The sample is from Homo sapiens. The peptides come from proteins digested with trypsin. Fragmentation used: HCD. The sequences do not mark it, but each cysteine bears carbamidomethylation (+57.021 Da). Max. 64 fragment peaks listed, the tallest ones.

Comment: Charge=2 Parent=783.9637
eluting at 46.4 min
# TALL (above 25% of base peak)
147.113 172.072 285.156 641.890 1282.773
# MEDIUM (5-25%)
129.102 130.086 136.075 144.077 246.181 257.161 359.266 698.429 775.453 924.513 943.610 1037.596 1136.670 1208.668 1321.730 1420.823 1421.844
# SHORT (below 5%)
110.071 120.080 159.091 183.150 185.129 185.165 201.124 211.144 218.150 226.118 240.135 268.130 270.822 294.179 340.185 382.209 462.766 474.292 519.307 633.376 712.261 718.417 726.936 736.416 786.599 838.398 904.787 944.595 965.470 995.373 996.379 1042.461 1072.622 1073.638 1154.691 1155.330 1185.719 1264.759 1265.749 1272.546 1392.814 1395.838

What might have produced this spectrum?
NGIPLELRTVDLVK
How sure: near certain

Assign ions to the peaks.
129.102 y1-H2O, 130.086 y1-NH3, 144.077 a2, 147.113 y1, 172.072 b2, 183.150 int(IP-CO), 201.124 int(TV), 211.144 int(IP), 246.181 y2, 257.161 a3, 268.130 b3-NH3, 285.156 b3, 340.185 int(PLE), 359.266 y3, 382.209 b4, 474.292 y4, 633.376 y11-NH3²⁺, 641.890 y11²⁺, 698.429 y12²⁺, 726.936 y13²⁺, 775.453 p-NH3²⁺, 1185.719 y10, 1208.668 b11, 1264.759 y11-H2O, 1265.749 y11-NH3, 1282.773 y11, 1392.814 a13, 1420.823 b13

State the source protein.
Glutathione S-transferase theta-2B (GSTT2B, P0CG30), residues 24 to 37; it is shared, with other genes numbering 1.

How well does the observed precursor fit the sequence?
The deviation from the calculated m/z of 783.9643 is -0.8 ppm.